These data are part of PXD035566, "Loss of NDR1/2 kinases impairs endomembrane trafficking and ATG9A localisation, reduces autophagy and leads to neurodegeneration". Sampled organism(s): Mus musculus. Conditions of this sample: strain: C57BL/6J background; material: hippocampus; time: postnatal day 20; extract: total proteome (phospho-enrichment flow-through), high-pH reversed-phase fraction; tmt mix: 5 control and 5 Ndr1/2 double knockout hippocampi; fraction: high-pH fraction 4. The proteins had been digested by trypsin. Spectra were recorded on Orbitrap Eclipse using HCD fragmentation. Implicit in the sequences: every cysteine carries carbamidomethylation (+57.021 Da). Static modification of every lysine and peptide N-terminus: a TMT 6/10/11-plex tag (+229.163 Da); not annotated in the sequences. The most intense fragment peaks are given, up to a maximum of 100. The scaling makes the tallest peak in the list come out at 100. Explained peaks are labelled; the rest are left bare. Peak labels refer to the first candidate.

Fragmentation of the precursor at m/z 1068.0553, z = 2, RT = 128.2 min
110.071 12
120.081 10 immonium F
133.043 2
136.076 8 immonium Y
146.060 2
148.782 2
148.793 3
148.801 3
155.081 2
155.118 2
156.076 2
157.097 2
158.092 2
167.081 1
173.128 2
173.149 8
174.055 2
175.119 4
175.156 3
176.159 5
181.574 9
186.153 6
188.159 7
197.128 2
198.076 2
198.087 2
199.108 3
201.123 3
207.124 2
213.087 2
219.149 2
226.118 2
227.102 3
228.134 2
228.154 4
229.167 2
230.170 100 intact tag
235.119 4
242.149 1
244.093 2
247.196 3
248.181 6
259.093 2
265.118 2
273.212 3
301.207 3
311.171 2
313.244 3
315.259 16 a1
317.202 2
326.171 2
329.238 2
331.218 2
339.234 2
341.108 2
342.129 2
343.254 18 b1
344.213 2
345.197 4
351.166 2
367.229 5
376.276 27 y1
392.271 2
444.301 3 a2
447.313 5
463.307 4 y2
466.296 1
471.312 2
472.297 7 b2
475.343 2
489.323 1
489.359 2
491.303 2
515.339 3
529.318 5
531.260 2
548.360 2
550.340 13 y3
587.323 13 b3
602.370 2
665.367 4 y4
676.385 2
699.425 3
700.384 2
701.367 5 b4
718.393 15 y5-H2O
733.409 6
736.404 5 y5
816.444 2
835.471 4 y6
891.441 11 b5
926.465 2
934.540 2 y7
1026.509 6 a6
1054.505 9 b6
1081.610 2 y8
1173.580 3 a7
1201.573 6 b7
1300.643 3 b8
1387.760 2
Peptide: IEDNW[Trp->Kynurenin]YFVVADSSK - 0.90
Formula: C92[13C]8H149N19[15N]2O30; Theoretical neutral mass: 2134.0988 Da; Precursor error: -1.3 ppm; Share of listed intensity explained: 58%; Backbone bonds with an ion: 13 of 13; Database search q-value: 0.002; From protein: Leucine-rich glioma-inactivated protein 1 (Lgi1, Q9JIA1); Precursor neutral mass: 2134.096 Da; Residues whose order the peaks leave open: none